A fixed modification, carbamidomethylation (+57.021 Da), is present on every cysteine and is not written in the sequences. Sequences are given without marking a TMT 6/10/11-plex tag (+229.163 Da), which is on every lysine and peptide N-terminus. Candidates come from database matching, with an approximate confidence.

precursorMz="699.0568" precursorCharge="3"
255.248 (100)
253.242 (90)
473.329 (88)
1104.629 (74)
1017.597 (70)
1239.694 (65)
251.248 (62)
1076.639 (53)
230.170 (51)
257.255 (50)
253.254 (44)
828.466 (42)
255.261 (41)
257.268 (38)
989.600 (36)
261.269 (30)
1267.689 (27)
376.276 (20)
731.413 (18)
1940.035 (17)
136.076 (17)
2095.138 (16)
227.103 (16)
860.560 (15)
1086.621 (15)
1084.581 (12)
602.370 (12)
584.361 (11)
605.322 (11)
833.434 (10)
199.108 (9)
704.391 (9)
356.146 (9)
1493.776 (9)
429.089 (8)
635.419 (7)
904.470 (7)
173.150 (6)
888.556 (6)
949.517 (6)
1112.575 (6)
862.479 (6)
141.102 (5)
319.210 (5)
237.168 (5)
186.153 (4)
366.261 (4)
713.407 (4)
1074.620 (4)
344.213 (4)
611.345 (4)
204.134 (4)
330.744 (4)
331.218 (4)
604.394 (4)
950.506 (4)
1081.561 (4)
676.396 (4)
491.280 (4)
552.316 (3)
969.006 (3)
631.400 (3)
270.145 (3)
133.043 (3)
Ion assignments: y1 at 376.276; y2 at 473.329; y2++ at 237.168; y3 at 602.370; y4 at 731.413; y5 at 828.466; b1 at 331.218; b4 at 888.556; b5 at 1017.597; b6 at 1104.629; b7 at 1267.689; b9 at 1493.776; y3-H2O at 584.361; y4-H2O at 713.407; b6-H2O at 1086.621; a4 at 860.560; a5 at 989.600; a6 at 1076.639; a7 at 1239.694; precursor at 2095.138; internal PEE at 356.146; Y immonium at 136.076; intact tag at 230.170
Match: TKAEESYPEEPK - almost certain
Calculated mass: 2094.1453 Da | Explained intensity: 50% | Backbone bonds with an ion: 9 of 11 | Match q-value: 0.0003 | Precursor neutral mass: 2094.149 Da | Residues whose order the peaks leave open: K2-E4

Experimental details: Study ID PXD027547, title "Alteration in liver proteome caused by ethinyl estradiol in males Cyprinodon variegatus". Sample organism: Cyprinodon variegatus. Recorded for this sample: run type: fraction series; material: liver; sex: male; TMT mix: 5 ethinyl estradiol 100 ng/L pools and 5 solvent control (DMSO) pools; time: 7 days exposure. Proteolysis: trypsin. Mass spectrometer used: LTQ Orbitrap Elite.